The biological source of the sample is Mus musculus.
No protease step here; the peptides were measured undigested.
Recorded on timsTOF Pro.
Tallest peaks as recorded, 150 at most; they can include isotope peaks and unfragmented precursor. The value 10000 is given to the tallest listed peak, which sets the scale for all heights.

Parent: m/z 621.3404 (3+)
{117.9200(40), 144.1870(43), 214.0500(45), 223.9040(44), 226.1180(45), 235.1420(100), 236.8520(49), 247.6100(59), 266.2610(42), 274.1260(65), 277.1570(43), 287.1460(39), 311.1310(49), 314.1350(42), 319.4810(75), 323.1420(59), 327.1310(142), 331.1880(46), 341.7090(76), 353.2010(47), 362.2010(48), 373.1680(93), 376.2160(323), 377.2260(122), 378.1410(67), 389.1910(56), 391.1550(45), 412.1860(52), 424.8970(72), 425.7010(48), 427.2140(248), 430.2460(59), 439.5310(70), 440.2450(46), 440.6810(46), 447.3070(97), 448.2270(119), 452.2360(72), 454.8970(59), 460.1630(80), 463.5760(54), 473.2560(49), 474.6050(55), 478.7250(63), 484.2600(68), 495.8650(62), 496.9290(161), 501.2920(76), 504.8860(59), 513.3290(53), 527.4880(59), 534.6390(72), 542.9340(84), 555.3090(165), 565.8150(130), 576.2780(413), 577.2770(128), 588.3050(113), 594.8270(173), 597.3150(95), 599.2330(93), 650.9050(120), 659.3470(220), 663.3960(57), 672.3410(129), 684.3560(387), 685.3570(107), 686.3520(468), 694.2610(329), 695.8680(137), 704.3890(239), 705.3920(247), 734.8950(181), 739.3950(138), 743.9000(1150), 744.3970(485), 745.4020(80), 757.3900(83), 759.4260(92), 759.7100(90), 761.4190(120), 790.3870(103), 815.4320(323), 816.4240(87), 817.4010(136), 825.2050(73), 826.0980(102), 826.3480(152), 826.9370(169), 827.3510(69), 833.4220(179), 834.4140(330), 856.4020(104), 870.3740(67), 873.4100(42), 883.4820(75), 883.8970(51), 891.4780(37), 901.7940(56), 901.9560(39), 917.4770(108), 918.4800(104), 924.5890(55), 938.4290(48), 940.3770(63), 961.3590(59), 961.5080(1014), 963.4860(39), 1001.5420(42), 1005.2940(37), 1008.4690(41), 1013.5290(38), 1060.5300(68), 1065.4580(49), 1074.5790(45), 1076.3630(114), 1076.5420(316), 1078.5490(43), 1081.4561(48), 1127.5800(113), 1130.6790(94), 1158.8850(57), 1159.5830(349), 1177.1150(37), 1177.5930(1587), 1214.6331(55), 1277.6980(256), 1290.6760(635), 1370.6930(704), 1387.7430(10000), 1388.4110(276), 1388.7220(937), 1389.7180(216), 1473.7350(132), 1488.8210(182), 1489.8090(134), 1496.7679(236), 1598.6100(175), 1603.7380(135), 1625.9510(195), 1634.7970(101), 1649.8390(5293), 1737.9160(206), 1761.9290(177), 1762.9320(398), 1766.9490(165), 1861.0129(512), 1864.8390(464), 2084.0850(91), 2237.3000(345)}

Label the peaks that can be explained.
m/z 1387.7430: y11
m/z 1649.8390: y13
m/z 1177.5930: y9
m/z 743.9000: y12 2+
m/z 961.5080: y7
m/z 1370.6930: y11-NH3
m/z 1290.6760: y10
m/z 744.3970: y12 2+ isotope
m/z 576.2780: y4
m/z 1762.9320: y14
m/z 684.3560: internal PLTDKE
m/z 1159.5830: y9-H2O
m/z 376.2160: b3
m/z 1076.5420: y8
m/z 427.2140: internal PLTD
m/z 704.3890: y5
m/z 734.8950: y12-H2O 2+
m/z 833.4220: y6
m/z 555.3090: internal PLTDK
m/z 577.2770: y4 isotope
m/z 448.2270: y3
m/z 685.3570: internal PLTDKE isotope
m/z 373.1680: internal DKE
m/z 816.4240: y13-H2O 2+
m/z 883.4820: b8-H2O

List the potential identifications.
VIYVPLTDKEKQWSR (firm, 99%)

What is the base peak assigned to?
The peak at m/z 1387.7430 is y11: the last 11 residues (PLTDKEKQWSR), charge 1+.